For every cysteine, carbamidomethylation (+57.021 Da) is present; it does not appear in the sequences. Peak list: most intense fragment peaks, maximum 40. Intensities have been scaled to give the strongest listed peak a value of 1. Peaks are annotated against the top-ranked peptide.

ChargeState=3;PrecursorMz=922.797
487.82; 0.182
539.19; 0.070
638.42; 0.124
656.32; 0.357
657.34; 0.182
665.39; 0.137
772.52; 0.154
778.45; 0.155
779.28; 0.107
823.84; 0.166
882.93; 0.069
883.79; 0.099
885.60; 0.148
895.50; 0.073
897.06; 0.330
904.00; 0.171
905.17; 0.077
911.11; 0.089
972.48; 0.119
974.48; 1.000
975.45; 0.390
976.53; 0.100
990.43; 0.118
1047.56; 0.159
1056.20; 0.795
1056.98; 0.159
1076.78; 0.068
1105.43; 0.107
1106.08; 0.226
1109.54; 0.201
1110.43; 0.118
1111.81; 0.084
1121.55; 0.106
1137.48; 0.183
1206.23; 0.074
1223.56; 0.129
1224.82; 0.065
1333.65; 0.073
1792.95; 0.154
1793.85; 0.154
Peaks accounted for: 665.39 is y5 | 778.45 is y6 +I | 974.48 is y8 +PV | 487.82 is y8++ | 1121.55 is y9 +F | 772.52 is y13++ | 885.60 is y15++ +LL | 1056.20 is y18++ +PDE | 1105.43 is y19++ +V | 656.32 is b6 | 1223.56 is b11 | 823.84 is b15++ | 1792.95 is b16 +F | 897.06 is b16++ | 539.19 is b5-H2O | 638.42 is b6-H2O | 657.34 is b6 isotope | 975.45 is y8 isotope | 1793.85 is b16 isotope
Candidate peptides:
#1 LGWTVVPDELLYSDGFPVINDFNR (0.90)
Modifications: none | Formula: C129H188N30O38 | Calculated mass: 2765.3701 Da | Share of listed intensity explained: 67% | Bond coverage: 8 of 23 | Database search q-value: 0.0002 | Taxon: Ceratopteris richardii | Stretches of unproven order: L1-V5, P7-E9, Y12-G15, P17-V18, N20-R24

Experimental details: Source organism: Ceratopteris richardii. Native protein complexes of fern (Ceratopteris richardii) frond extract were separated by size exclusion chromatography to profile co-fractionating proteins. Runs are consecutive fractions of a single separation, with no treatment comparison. Conditions of this sample: run type: fraction series; material: frond extract; extract: native extract, size exclusion chromatography. Digestion protease: trypsin. Instrument: Orbitrap Fusion. The fragment scans are low resolution (about ±0.5 m/z).